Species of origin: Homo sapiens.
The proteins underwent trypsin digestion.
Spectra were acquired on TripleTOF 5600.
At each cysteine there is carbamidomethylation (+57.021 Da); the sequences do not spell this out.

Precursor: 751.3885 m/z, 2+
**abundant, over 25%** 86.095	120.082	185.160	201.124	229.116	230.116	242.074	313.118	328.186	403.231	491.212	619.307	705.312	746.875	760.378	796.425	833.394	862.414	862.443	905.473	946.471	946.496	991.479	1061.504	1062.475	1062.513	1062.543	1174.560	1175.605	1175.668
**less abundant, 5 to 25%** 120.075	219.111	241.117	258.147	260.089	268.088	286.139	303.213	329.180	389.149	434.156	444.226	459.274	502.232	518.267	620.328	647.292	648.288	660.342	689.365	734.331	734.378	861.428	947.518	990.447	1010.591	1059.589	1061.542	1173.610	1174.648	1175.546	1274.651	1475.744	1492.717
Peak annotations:
- 403.231: y3
- 518.267: y4
- 647.292: y5
- 760.378: y6
- 861.428: y7
- 1061.504: y9
- 229.116: b2
- 328.186: b3
- 201.124: a2
- 86.095: immonium L/I
ID: DIVIAETLEDLDR
Reliability: 0.99
Modifications: none; Elemental formula: C64H108N16O25; Calculated monoisotopic mass: 1500.7672 Da; Precursor error: -3.1 ppm; Matched intensity: 24%; Protein match: Reticulocalbin-3 (RCN3, Q96D15); Protein positions: 202-214; Measured neutral mass: 1500.762 Da; Order not shown by the fragments: D1-I2, A5-E6, L11-R13